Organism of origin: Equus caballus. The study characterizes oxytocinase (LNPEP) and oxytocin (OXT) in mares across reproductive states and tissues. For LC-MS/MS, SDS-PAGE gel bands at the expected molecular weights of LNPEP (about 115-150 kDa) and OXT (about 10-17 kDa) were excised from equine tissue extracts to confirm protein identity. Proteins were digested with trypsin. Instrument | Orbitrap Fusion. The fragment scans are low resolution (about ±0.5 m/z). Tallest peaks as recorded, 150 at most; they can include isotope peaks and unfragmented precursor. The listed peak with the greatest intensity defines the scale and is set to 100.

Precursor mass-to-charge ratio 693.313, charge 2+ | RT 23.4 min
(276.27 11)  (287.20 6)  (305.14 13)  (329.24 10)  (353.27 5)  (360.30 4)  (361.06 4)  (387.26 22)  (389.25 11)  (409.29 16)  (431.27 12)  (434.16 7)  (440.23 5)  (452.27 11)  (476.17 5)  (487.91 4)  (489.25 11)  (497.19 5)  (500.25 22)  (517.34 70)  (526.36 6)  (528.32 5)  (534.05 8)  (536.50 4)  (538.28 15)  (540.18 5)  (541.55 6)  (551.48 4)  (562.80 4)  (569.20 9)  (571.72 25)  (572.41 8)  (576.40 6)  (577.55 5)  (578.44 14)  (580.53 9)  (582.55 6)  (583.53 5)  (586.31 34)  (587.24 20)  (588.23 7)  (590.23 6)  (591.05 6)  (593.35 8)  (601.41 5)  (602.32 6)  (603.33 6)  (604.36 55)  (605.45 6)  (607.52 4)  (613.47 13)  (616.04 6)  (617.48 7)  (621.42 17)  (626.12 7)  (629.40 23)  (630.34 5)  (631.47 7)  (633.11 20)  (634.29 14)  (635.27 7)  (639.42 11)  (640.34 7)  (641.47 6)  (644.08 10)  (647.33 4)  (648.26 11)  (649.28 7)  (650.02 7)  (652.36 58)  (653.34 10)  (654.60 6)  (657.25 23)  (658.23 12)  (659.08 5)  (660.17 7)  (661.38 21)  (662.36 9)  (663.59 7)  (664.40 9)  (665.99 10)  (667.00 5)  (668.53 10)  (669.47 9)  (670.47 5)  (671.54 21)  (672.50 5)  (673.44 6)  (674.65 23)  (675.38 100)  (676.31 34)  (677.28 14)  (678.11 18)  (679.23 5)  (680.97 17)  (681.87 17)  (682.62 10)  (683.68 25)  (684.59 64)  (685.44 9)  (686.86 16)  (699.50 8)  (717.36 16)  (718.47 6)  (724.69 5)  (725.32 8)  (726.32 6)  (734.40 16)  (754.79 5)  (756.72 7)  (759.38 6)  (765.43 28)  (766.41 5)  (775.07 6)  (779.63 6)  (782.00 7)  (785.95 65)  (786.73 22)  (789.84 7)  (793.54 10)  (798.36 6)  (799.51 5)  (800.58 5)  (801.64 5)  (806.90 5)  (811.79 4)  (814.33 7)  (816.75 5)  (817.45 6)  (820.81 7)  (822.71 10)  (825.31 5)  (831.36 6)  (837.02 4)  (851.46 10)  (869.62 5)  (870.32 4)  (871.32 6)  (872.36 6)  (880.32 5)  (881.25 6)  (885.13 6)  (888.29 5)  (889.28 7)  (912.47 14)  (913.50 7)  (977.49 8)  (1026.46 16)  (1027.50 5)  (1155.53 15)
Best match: VMENFINESM[Oxidation]R, 99%
Mods: oxidation on M10; Molecular formula: C57H92N16O20S2; Monoisotopic mass: 1384.6115 Da; Explained intensity: 24%; Bond coverage: 8 of 10; Taxon: Equus caballus; Precursor neutral mass: 1384.611 Da; Residues whose order the peaks leave open: S9-R11
Peaks accounted for:
409.29: y(3)
538.28: y(4)
652.36: y(5)
765.43: y(6)
912.47: y(7)
1026.46: y(8)
1155.53: y(9)
578.44: y(9)²⁺
644.08: y(10)²⁺
360.30: b(3)
621.42: b(5)
734.40: b(6)
977.49: b(8)
305.14: y(2)-NH3
603.33: b(5)-H2O
604.36: b(5)-NH3
717.36: b(6)-NH3
684.59: precursor-H2O²⁺
605.45: b(5)-NH3+i
653.34: y(5)+i
718.47: b(6)-NH3+i
766.41: y(6)+i
913.50: y(7)+i
1027.50: y(8)+i